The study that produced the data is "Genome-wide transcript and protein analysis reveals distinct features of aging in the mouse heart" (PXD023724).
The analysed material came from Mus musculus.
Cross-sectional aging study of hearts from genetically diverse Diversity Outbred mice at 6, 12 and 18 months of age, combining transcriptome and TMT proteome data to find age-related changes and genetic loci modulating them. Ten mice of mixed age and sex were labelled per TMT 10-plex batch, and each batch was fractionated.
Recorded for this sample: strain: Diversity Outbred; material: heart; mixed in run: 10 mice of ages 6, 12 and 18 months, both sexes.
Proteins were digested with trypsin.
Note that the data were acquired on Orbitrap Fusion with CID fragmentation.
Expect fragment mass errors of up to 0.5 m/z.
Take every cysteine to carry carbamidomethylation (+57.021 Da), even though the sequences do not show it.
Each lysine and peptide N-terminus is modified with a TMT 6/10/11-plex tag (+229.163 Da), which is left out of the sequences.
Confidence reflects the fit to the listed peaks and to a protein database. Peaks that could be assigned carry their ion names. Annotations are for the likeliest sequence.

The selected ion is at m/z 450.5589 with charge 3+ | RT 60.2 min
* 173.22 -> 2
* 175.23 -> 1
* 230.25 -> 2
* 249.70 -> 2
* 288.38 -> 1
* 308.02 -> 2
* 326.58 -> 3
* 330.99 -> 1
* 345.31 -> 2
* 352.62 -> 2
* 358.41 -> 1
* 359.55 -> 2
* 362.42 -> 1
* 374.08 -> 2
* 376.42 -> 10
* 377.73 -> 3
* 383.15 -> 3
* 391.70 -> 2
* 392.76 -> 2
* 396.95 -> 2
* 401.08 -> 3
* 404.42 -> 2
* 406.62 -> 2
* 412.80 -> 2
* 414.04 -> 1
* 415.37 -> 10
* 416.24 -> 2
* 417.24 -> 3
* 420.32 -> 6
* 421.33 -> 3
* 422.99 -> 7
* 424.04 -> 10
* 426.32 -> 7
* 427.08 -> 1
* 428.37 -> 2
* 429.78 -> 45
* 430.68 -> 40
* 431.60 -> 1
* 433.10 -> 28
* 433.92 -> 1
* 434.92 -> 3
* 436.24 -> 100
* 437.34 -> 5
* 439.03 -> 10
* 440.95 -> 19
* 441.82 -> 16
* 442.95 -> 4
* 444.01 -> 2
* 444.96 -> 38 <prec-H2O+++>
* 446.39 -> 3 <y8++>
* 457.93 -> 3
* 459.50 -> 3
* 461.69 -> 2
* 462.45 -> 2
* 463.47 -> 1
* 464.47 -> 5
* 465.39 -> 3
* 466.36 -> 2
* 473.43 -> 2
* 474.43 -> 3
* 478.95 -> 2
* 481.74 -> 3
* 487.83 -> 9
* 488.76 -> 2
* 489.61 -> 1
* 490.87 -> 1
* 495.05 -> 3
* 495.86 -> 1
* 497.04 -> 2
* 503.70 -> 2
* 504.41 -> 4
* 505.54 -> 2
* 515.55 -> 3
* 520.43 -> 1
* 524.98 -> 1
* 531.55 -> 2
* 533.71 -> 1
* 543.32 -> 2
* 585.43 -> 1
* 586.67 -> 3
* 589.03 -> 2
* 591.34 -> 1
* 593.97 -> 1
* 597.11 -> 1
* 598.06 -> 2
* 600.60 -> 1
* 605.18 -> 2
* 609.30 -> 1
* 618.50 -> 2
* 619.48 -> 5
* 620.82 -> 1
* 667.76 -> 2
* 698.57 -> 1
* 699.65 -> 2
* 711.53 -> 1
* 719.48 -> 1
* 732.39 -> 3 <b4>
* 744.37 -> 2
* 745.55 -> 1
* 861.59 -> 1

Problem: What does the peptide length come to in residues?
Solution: Its length is 10 residues.

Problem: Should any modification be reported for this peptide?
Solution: No modifications to list.

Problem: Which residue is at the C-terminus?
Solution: Residue: arginine (R).

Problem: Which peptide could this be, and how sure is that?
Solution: DNCLSDAGIR
Chance of being right: 95%

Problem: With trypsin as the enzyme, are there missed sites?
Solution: No.

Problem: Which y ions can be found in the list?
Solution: y8.

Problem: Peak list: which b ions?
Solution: b4.